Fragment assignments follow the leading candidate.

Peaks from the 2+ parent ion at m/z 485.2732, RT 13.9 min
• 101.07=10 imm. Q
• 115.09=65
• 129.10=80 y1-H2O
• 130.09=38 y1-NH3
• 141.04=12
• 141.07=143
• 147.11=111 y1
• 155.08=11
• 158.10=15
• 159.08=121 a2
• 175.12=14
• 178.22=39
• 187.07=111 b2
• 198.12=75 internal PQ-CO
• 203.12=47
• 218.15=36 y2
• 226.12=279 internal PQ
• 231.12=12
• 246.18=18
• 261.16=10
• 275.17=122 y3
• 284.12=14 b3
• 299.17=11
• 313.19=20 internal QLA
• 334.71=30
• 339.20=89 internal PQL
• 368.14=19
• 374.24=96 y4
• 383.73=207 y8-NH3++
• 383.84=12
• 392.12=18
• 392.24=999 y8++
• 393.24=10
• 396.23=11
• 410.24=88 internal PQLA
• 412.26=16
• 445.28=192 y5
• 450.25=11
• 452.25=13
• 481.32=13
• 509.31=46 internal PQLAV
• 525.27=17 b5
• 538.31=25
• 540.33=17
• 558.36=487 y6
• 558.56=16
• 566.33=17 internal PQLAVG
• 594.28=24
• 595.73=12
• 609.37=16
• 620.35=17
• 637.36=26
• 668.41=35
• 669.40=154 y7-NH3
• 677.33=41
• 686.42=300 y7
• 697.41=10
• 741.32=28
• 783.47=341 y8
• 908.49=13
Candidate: ADPQLAVGAK
Estimated probability: 99%
Modifications: none
Chemical formula: C42H72N12O14
Calculated monoisotopic mass: 968.5291 Da
Intensity explained: 83%
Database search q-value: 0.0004
Observed mass: 968.532 Da
Residues whose order the peaks leave open: A1-D2

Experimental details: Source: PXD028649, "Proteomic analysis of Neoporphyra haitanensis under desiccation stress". Source organism: Pyropia haitanensis. Sample details: material: thalli; treatment: hydrated (control). Proteolytic enzyme: trypsin. Instrument: Orbitrap Fusion Lumos (fragmentation by HCD).